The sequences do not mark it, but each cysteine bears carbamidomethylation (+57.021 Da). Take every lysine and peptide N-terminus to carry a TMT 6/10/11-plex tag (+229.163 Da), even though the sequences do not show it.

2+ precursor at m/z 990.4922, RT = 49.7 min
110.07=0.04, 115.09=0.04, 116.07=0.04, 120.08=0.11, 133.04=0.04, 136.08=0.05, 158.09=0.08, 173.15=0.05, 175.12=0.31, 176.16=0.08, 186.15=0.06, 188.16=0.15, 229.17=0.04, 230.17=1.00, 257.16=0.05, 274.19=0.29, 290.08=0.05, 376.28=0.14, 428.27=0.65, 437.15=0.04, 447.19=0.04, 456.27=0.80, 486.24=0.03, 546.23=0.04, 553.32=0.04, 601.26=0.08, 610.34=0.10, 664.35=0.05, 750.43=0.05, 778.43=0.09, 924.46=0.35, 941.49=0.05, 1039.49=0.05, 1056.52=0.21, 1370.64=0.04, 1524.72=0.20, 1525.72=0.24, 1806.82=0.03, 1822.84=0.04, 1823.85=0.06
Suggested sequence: PEPGPAYDLTFCEVR, 0.99
PTMs: only the fixed ones; Calculated monoisotopic mass: 1978.9662 Da; Share of listed intensity explained: 86%; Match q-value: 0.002; Protein match: Myomesin 2 (Myom2, Q14BI5); Precursor neutral mass: 1978.970 Da; Specificity: one end was not made by the enzyme; Order not shown by the fragments: P1-E2, P5-A6, L9-E13
Peak identities: 120.08 (Imm-F), 133.04 (Imm-C(cam)), 136.08 (Imm-Y), 158.09 (y_1-NH3), 175.12 (y_1), 230.17 (whole tag), 257.16 (y_2-NH3), 274.19 (y_2), 290.08 (int. CE), 428.27 (a_2), 437.15 (int. FCE), 447.19 (int. PAYD), 456.27 (b_2), 486.24 (int. PGPAY), 546.23 (y_4-NH3), 553.32 (b_3), 601.26 (int. PGPAYD), 610.34 (b_4), 750.43 (a_6), 778.43 (b_6), 924.46 (y_7), 941.49 (b_7), 1039.49 (y_8), 1056.52 (b_8), 1370.64 (y_11), 1524.72 (y_13), 1525.72 (y_13 isotope)

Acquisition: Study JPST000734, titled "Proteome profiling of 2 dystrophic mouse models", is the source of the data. The sample material stems from Mus musculus. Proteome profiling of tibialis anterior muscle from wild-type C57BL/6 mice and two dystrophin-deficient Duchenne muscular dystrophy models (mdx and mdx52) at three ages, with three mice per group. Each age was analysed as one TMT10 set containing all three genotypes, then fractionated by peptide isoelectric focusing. Digestion of the proteins employed trypsin. Fragmentation was carried out by HCD, with Q Exactive as the instrument.